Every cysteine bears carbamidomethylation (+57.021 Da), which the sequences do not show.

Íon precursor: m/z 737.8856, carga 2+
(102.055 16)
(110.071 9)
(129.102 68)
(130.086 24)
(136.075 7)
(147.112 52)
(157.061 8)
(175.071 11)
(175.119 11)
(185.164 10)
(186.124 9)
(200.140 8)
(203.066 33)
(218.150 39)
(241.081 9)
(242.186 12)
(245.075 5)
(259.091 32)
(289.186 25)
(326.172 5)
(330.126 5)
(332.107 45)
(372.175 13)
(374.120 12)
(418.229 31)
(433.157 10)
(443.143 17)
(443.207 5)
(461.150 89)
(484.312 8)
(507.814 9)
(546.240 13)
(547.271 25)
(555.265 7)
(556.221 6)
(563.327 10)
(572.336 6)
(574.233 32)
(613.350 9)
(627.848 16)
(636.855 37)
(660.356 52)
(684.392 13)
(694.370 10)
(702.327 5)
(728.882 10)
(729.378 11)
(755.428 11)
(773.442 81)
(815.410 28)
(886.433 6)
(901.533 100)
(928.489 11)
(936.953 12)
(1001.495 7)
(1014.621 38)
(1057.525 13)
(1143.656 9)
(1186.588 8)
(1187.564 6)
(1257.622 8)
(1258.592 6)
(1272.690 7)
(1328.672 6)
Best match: SDEEIKILEEAAK [high]
Theoretical neutral mass: 1473.7563 Da | Precursor error: +0.3 ppm | Share of listed intensity explained: 90% | Bond coverage: 12 of 12 | Species: Bacillus atrophaeus | Measured neutral mass: 1473.757 Da | Residues whose order the peaks leave open: none
Identified fragments: 102.055 -> immonium E; 129.102 -> y1-H2O; 130.086 -> y1-NH3; 147.112 -> y1; 175.071 -> a2; 200.140 -> y2-H2O; 203.066 -> b2; 218.150 -> y2; 241.081 -> EE-H2O internal; 242.186 -> IK internal; 245.075 -> DE internal; 259.091 -> EE internal; 289.186 -> y3; 330.126 -> EEA internal; 332.107 -> b3; 372.175 -> EEI internal; 374.120 -> DEE internal; 418.229 -> y4; 433.157 -> a4; 443.143 -> b4-H2O; 461.150 -> b4; 484.312 -> EIKI internal; 507.814 -> y9++; 546.240 -> a5; 547.271 -> y5; 556.221 -> b5-H2O; 563.327 -> y10-H2O++; 572.336 -> y10++; 574.233 -> b5; 627.848 -> y11-H2O++; 636.855 -> y11++; 660.356 -> y6; 694.370 -> y12++; 702.327 -> b6; 728.882 -> prec-H2O++; 729.378 -> prec-NH3++; 755.428 -> y7-H2O; 773.442 -> y7; 815.410 -> b7; 901.533 -> y8; 928.489 -> b8; 1014.621 -> y9; 1057.525 -> b9; 1143.656 -> y10; 1186.588 -> b10; 1257.622 -> b11; 1272.690 -> y11; 1328.672 -> b12

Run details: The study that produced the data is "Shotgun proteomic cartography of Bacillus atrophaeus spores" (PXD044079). The sample was taken from Bacillus atrophaeus ATCC 9372. The sample: strain: ATCC 9372; material: spores; extract: SDS-PAGE single band, trypsin digest. Digest: trypsin. Instrument = Q Exactive HF.